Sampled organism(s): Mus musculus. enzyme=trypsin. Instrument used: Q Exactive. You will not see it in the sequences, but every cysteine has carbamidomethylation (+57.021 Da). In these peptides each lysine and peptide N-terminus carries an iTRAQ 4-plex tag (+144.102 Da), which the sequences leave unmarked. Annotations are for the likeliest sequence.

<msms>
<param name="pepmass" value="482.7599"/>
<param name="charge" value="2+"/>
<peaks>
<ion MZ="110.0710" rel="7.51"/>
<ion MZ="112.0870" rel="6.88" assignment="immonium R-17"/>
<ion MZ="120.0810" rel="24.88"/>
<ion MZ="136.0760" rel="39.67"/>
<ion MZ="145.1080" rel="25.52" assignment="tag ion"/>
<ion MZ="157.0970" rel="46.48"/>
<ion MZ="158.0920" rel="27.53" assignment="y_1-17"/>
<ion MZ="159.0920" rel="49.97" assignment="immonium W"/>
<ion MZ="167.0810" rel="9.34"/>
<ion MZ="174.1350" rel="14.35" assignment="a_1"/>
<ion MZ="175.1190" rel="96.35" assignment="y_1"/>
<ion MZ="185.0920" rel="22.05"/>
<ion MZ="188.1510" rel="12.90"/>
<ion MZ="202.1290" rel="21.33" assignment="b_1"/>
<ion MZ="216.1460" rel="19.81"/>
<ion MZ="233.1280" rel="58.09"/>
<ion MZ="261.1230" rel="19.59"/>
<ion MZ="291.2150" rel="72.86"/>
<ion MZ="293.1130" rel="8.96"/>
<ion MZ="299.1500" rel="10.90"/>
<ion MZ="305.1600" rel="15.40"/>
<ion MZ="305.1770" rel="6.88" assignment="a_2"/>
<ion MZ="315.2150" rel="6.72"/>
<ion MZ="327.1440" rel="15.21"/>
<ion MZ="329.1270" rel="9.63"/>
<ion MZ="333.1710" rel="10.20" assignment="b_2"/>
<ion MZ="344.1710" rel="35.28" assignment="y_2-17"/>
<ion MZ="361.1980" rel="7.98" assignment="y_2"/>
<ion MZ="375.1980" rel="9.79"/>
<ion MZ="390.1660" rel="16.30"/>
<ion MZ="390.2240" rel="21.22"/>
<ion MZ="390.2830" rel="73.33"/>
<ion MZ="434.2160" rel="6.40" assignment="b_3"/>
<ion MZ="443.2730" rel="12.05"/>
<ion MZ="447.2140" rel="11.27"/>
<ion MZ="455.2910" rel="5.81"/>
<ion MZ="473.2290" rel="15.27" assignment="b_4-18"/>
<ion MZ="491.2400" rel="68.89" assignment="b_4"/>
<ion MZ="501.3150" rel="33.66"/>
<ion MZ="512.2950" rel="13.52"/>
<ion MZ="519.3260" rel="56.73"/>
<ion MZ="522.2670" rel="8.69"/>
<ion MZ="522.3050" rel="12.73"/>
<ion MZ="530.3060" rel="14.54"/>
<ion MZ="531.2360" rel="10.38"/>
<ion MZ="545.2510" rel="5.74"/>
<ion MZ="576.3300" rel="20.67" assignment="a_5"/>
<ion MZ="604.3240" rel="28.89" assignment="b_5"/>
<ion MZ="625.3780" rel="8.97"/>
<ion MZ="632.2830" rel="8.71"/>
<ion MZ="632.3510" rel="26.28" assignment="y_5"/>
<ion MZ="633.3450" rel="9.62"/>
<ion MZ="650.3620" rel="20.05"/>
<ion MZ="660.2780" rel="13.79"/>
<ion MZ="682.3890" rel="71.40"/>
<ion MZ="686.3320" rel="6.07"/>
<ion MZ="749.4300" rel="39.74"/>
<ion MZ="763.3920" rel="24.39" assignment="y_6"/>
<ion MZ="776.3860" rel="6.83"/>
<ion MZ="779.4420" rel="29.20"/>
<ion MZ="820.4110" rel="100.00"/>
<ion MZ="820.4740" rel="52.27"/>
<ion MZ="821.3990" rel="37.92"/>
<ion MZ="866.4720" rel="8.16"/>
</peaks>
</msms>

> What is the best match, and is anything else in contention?
GMTGIWR
Conf.: 99%

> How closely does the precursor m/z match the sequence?
Calculated m/z 482.7614 implies an error of -3.1 ppm.

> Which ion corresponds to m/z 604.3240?
Identity of m/z 604.3240: b_5 - the first 5 residues (GMTGI), charge 1+.